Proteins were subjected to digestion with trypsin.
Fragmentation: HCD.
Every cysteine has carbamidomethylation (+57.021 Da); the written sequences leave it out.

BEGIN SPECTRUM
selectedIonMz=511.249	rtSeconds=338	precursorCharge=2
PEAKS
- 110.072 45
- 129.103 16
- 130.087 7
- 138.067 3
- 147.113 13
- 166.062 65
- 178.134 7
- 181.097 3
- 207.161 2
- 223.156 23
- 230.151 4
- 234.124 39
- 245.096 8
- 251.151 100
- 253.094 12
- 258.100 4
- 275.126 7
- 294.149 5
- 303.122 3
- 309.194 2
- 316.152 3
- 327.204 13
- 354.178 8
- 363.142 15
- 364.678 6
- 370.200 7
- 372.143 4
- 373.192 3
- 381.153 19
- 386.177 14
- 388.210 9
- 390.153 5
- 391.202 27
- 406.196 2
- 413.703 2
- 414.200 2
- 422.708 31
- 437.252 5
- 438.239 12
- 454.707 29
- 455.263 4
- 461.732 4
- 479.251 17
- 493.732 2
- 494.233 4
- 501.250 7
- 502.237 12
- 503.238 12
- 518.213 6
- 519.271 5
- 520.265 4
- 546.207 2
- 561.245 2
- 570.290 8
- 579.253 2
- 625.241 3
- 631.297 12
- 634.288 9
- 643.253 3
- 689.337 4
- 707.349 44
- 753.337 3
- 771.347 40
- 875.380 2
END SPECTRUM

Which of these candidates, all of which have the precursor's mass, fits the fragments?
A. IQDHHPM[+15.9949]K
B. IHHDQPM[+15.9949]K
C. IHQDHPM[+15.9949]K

Candidate B, IHHDQPM[+15.9949]K. Count the b and y ions that match: 9 for A, 14 for B and 12 for C.

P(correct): 0.99
Identified fragments: imm. H at 110.072, y1-H2O at 129.103, y1-NH3 at 130.087, y1 at 147.113, a2 at 223.156, y2-CH4SO at 230.151, internal PM[+15.9949] at 245.096, b2 at 251.151, internal HD at 253.094, internal HH at 275.126, y2 at 294.149, b5^2 at 316.152, y3-CH4SO at 327.204, y6-CH4SO^2 at 354.178, b6^2 at 364.678, b3-H2O at 370.200, y3-H2O at 373.192, internal HDQ at 381.153, y6^2 at 386.177, b3 at 388.210, internal HHD at 390.153, y3 at 391.202, y7-CH4SO^2 at 422.708, y7^2 at 454.707, y4-CH4SO at 455.263, p-CH4SO^2 at 479.251, y4-H2O at 501.250, b4 at 503.238, internal HHDQ at 518.213, y5-CH4SO at 570.290, b5 at 631.297, y5 at 634.288, y6-CH4SO at 707.349, y6-H2O at 753.337, y6 at 771.347, b7 at 875.380